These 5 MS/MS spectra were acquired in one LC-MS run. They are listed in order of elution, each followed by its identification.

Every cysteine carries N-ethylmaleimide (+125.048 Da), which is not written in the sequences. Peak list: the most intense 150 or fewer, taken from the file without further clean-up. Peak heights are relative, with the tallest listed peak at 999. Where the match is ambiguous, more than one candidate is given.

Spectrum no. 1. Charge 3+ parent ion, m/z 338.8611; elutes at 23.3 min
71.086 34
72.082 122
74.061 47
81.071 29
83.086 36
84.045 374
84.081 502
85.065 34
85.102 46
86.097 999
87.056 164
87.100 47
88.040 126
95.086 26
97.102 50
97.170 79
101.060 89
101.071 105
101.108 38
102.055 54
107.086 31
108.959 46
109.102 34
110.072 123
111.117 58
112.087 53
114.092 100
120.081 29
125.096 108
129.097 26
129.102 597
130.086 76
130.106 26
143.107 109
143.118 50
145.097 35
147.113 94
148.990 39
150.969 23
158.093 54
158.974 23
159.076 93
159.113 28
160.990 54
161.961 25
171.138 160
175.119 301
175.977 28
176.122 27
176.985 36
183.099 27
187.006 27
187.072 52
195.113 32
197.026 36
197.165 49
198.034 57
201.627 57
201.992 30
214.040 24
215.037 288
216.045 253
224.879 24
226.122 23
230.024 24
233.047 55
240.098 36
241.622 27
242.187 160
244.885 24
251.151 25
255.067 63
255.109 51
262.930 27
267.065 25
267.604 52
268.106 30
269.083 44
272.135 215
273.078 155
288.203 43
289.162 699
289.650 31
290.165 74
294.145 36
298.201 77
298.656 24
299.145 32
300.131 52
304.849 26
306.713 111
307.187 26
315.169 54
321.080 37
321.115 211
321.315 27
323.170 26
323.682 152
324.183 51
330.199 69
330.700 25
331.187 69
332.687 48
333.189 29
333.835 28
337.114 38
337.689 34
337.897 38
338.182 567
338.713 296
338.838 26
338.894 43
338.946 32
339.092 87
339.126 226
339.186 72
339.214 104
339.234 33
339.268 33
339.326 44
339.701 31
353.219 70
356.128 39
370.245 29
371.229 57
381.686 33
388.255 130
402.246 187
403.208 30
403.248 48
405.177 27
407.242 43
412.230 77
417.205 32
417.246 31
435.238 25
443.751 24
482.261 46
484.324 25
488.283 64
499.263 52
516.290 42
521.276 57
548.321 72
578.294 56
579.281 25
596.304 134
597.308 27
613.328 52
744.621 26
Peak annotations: 175.119 (y1) | 289.162 (y2) | 402.246 (y3) | 201.627 (y3++) | 516.290 (y4) | 242.187 (b2) | 371.229 (b3) | 613.328 (b5) | 158.093 (y1-NH3) | 272.135 (y2-NH3) | 499.263 (y4-NH3) | 353.219 (b3-H2O) | 482.261 (b4-NH3) | 596.304 (b5-NH3) | 298.656 (b5-NH3++) | 101.108 (a1) | 84.045 (Imm-E-H2O) | 84.081 (Imm-K-NH3) | 86.097 (Imm-L/I) | 87.056 (Imm-N) | 101.071 (Imm-Q) | 102.055 (Imm-E) | 112.087 (Imm-R-NH3) | 87.100 (Imm-L/I 13C) | 176.122 (y1 13C) | 290.165 (y2 13C) | 403.248 (y3 13C) | 597.308 (b5-NH3 13C)
Suggested sequence: KLEQNINR
Assignment confidence: 99%
Competing matches: none close
Modified residues: none
Precursor mass error: -0.3 ppm
From protein: non-specific serine/threonine protein kinase (msn, Q9W002)
Location: 657-664
Taxon: Drosophila melanogaster
Precursor neutral mass: 1013.561 Da

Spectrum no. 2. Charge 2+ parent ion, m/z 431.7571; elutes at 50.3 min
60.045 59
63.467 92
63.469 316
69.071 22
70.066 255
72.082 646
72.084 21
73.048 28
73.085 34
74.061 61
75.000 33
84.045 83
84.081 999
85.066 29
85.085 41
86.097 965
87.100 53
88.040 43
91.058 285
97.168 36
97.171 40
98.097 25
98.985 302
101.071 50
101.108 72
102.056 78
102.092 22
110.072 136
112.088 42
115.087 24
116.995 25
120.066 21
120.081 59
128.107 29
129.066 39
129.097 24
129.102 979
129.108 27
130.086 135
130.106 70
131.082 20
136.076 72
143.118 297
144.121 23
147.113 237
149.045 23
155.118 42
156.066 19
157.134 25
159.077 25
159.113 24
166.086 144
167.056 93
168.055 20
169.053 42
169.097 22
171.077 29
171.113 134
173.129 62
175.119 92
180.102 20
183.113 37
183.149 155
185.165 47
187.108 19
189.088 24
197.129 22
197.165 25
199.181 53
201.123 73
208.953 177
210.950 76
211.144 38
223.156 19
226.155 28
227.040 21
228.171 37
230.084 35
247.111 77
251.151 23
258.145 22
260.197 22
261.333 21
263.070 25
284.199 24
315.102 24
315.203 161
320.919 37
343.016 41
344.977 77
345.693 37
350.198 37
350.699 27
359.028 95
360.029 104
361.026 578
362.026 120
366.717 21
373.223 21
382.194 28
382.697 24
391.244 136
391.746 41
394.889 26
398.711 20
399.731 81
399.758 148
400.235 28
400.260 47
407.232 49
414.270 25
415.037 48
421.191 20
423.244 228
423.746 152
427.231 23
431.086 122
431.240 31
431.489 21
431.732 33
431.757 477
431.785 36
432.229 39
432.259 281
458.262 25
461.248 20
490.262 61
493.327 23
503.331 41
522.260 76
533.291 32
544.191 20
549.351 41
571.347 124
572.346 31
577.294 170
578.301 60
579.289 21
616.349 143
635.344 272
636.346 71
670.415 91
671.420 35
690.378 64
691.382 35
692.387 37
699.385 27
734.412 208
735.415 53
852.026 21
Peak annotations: 147.113 (y1) | 260.197 (y2) | 407.232 (y3) | 522.260 (y4) | 635.344 (y5) | 734.412 (y6) | 228.171 (b2) | 129.102 (y1-H2O) | 130.086 (y1-NH3) | 458.262 (y4-CH4SO) | 571.347 (y5-CH4SO) | 670.415 (y6-CH4SO) | 211.144 (b2-NH3) | 101.108 (a1) | 399.758 (precursor-CH4SO++) | 423.244 (precursor-NH3++) | 431.757 (precursor++) | 72.082 (Imm-V) | 84.081 (Imm-K-NH3) | 86.097 (Imm-L/I) | 88.040 (Imm-D) | 73.085 (Imm-V 13C) | 85.085 (Imm-K-NH3 13C) | 87.100 (Imm-L/I 13C) | 130.106 (y1-H2O 13C) | 400.260 (precursor-CH4SO++ 13C) | 423.746 (precursor-NH3++ 13C) | 432.259 (precursor++ 13C) | 572.346 (y5-CH4SO 13C) | 636.346 (y5 13C) | 671.420 (y6-CH4SO 13C) | 735.415 (y6 13C)
Suggested sequence: KVLDM(ox)LK
Assignment confidence: 99%
Competing matches: none close
Modified residues: oxidation on M5
Precursor mass error: +0.3 ppm
From protein: Heat shock protein 83 (Gp93, Q9VAY2)
Location: 466-472
Taxon: Drosophila melanogaster
Precursor neutral mass: 861.500 Da
Looks chimeric with: GLLSGASQK (2+, m/z 430.75): 171.113 (b2) | 284.199 (b3) | 490.262 (y5) | 577.294 (y6) | 690.378 (y7)

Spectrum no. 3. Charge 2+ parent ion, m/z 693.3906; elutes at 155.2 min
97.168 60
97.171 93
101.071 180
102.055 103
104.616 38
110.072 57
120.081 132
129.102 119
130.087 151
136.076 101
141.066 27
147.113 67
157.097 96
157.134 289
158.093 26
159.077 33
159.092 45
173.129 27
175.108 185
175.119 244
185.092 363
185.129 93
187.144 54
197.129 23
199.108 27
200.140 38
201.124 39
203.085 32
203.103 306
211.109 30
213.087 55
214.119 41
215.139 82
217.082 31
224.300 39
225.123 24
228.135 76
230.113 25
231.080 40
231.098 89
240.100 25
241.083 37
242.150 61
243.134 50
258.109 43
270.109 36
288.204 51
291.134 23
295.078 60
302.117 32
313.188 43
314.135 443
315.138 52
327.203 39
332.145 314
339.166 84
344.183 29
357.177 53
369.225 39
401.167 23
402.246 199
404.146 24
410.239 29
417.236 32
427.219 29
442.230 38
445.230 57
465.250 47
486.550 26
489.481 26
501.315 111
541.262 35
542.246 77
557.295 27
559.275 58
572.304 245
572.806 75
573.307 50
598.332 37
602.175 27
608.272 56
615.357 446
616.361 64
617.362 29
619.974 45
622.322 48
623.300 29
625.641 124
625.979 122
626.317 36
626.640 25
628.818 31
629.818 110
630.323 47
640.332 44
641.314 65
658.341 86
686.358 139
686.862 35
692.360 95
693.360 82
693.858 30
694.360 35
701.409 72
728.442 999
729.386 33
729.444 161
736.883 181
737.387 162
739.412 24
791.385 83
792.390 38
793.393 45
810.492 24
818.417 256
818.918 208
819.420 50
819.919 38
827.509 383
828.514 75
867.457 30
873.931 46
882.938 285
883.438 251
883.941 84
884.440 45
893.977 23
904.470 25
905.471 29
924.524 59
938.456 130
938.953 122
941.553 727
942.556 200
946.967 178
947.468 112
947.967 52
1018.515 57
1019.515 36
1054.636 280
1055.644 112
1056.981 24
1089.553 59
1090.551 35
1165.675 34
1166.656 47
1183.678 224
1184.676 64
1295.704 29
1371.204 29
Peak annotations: 175.119 (y1) | 288.204 (y2) | 402.246 (y3) | 501.315 (y4) | 615.357 (y5) | 728.442 (y6) | 827.509 (y7) | 941.553 (y8) | 1054.636 (y9) | 1183.678 (y10) | 203.103 (b2) | 332.145 (b3) | 445.230 (b4) | 559.275 (b5) | 658.341 (b6) | 158.093 (y1-NH3) | 598.332 (y5-NH3) | 924.524 (y8-NH3) | 1165.675 (y10-H2O) | 1166.656 (y10-NH3) | 185.092 (b2-H2O) | 314.135 (b3-H2O) | 427.219 (b4-H2O) | 541.262 (b5-H2O) | 542.246 (b5-NH3) | 640.332 (b6-H2O) | 641.314 (b6-NH3) | 867.457 (b8-H2O) | 175.108 (a2) | 417.236 (a4) | 200.140 (int. LN-CO) | 213.087 (int. TE-H2O) | 214.119 (int. NV) | 215.139 (int. EL-CO) | 225.123 (int. EL-H2O) | 228.135 (int. LN) | 231.098 (int. TE) | 243.134 (int. EL) | 327.203 (int. LNV) | 339.166 (int. ELN-H2O) | 344.183 (int. TEL) | 357.177 (int. ELN) | 102.055 (Imm-E) | 315.138 (b3-H2O 13C) | 616.361 (y5 13C) | 617.362 (y5 13C2) | 729.444 (y6 13C) | 828.514 (y7 13C) | 942.556 (y8 13C) | 1055.644 (y9 13C) | 1184.676 (y10 13C)
Suggested sequence: TTELNVLNVNLR
Assignment confidence: 99%
Competing matches: none close
Modified residues: none
Precursor mass error: -0.6 ppm
From protein: Protein lava lamp (lva, Q8MSS1)
Location: 444-455
Taxon: Drosophila melanogaster
Precursor neutral mass: 1384.767 Da
Looks chimeric with: ALQEYTLDNRGDIGAWVR (3+, m/z 693.02): 185.129 (b2) | 313.188 (b3) | 442.230 (b4) | 701.409 (y6) | 819.420 (b7)

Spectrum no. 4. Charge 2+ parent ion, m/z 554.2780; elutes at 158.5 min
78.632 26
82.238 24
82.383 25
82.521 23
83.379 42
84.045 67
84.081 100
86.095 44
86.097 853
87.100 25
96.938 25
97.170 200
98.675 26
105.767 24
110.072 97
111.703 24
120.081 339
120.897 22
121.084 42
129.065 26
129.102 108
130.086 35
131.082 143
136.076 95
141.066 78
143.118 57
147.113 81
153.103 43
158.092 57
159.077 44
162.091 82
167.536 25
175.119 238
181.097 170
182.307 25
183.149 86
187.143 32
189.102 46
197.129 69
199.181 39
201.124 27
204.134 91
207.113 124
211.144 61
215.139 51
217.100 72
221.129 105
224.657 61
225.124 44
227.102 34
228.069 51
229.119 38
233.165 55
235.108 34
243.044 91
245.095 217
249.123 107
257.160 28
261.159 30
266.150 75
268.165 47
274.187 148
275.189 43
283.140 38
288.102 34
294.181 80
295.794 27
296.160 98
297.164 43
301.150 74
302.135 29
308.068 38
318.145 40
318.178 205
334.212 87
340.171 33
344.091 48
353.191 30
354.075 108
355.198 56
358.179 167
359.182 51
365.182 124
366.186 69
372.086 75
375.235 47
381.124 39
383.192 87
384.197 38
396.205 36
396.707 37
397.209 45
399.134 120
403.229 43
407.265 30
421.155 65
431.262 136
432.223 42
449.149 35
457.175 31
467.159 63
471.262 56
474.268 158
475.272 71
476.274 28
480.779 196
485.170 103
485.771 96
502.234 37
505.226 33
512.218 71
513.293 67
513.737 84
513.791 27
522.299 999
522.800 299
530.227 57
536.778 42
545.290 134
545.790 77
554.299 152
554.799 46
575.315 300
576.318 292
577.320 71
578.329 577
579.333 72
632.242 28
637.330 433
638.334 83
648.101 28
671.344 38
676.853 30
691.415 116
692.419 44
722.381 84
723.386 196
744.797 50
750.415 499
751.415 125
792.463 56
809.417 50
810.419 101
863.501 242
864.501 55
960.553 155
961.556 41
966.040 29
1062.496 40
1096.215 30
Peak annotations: 147.113 (y1) | 204.134 (y2) | 318.178 (y3) | 431.262 (y4) | 578.329 (y5) | 691.415 (y6) | 792.463 (y7) | 530.227 (b4) | 129.102 (y1-H2O) | 130.086 (y1-NH3) | 301.150 (y3-NH3) | 399.134 (b3-H2O) | 512.218 (b4-H2O) | 288.102 (a2) | 502.234 (a4) | 432.223 (int. FING) | 84.081 (Imm-K-NH3) | 86.097 (Imm-L/I) | 120.081 (Imm-F) | 87.100 (Imm-L/I 13C) | 121.084 (Imm-F 13C) | 579.333 (y5 13C) | 692.419 (y6 13C)
Suggested sequence: CSTIFINGK
Assignment confidence: 99%
Competing matches: none close
Modified residues: only the fixed ones
Precursor mass error: -1.4 ppm
Precursor neutral mass: 1106.541 Da
Looks chimeric with: M(ox)PLIDFSIR (2+, m/z 554.30): 175.119 (y1) | 245.095 (b2) | 358.179 (b3) | 375.235 (y3) | 471.262 (b4) | 637.330 (y5) | 750.415 (y6) | 863.501 (y7) | 960.553 (y8)

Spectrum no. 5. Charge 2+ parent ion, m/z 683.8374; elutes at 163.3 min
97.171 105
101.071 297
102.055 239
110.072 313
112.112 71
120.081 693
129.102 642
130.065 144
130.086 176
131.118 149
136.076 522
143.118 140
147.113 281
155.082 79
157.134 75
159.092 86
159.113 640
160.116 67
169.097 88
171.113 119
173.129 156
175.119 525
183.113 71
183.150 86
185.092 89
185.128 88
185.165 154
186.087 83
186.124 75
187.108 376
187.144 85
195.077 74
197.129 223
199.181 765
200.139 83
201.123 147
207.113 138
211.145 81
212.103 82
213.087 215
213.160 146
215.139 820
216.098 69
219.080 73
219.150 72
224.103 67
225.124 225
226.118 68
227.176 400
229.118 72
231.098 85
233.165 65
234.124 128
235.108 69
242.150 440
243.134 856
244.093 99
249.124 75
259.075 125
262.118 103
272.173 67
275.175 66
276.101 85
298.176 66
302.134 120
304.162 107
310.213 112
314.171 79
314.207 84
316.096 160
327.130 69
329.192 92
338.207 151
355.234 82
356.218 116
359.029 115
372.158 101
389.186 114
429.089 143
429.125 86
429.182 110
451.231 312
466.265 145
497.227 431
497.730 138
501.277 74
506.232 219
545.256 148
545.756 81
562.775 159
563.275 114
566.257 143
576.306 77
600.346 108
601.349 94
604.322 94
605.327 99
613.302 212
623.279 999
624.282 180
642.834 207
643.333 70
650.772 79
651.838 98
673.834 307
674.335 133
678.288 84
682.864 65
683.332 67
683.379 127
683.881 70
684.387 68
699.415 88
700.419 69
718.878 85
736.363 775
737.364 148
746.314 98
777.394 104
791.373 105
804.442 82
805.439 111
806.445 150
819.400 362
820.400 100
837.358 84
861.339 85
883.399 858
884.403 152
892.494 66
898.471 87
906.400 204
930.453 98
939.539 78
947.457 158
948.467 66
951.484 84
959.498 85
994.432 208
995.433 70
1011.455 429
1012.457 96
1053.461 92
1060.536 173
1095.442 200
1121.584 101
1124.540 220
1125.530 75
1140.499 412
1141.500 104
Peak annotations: 175.119 (y1) | 304.162 (y2) | 451.231 (y3) | 566.257 (y4) | 623.279 (y5) | 736.363 (y6) | 883.399 (y7) | 1011.455 (y8) | 506.232 (y8++) | 1124.540 (y9) | 562.775 (y9++) | 243.134 (b2) | 356.218 (b3) | 819.400 (y7-CH4SO) | 947.457 (y8-CH4SO) | 994.432 (y8-NH3) | 497.227 (y8-H2O++) | 1060.536 (y9-CH4SO) | 225.124 (b2-H2O) | 338.207 (b3-H2O) | 466.265 (b4-H2O) | 613.302 (b5-H2O) | 102.055 (a1) | 215.139 (a2) | 651.838 (precursor-CH4SO++) | 355.234 (int. LLQ) | 389.186 (int. LQM(ox)) | 101.071 (Imm-Q) | 120.081 (Imm-F) | 497.730 (y8-H2O++ 13C) | 563.275 (y9++ 13C) | 624.282 (y5 13C) | 737.364 (y6 13C) | 820.400 (y7-CH4SO 13C) | 884.403 (y7 13C) | 948.467 (y8-CH4SO 13C) | 995.433 (y8-NH3 13C) | 1012.457 (y8 13C)
Suggested sequence: ELLQM(ox)LGDFER
Assignment confidence: 99%
Competing matches: none close
Modified residues: oxidation on M5
Precursor mass error: +0.3 ppm
From protein: Protein MON2 homolog (mon2, Q9VLT1)
Location: 1099-1109
Taxon: Drosophila melanogaster
Precursor neutral mass: 1365.660 Da

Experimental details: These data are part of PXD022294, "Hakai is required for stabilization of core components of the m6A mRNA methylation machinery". Origin (species): Drosophila melanogaster. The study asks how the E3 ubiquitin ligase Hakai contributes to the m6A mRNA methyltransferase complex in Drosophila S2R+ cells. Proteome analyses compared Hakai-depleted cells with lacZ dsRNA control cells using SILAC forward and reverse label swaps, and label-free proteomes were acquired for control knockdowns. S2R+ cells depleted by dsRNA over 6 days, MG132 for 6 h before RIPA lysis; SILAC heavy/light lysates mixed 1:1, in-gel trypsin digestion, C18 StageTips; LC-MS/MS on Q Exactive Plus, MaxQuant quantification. Conditions of this sample: strain: S2R+; material: cells; genotype: control knockdown (lacZ dsRNA). enzyme=trypsin. Fragment spectra were generated by HCD and measured on Q Exactive Plus.